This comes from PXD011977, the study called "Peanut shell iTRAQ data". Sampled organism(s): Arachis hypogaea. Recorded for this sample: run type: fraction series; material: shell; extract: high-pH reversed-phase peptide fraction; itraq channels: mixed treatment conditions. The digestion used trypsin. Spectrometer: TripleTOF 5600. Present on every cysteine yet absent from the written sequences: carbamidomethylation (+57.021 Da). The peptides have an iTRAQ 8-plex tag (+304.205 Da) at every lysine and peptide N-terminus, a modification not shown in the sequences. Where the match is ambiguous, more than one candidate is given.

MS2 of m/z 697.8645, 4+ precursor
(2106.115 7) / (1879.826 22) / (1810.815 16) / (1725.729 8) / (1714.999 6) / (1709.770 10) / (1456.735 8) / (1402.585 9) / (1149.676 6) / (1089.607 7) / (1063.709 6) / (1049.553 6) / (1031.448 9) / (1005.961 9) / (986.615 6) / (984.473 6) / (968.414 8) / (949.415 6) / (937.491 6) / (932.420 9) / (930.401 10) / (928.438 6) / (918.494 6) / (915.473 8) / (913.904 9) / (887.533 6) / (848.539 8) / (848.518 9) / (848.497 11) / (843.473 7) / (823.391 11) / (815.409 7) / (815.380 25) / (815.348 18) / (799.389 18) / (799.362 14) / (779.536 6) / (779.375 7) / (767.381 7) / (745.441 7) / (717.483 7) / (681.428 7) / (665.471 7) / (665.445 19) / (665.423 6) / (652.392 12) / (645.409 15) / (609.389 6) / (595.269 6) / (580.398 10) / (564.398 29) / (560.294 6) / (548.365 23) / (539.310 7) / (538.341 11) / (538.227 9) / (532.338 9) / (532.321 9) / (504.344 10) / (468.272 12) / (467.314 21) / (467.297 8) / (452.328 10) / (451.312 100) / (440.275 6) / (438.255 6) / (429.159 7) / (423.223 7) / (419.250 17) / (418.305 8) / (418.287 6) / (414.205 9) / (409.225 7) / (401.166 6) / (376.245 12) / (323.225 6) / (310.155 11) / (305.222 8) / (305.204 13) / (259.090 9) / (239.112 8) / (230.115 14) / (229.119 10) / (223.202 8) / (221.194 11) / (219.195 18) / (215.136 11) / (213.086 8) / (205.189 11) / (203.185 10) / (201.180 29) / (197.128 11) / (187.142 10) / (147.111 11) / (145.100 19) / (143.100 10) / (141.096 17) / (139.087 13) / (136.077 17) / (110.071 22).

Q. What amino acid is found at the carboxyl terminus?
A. Lysine (K).

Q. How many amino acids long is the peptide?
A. 19 residues.

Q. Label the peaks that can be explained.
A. imm(H) at 110.07, imm(Y) at 136.08, internal-DDAV at 401.17, a1 at 440.28, y1 at 451.31, b1 at 468.27, y2 at 564.40, y3 at 665.45, b4 at 799.39, y13-H2O^2 at 848.50, b13^2 at 913.90, b14^2 at 949.42, b15^2 at 1005.96, y7 at 1063.71, b12 at 1725.73, b14-H2O at 1879.83

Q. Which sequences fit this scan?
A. YTDDM(ox)ELDDAVHTAILTLK (0.98)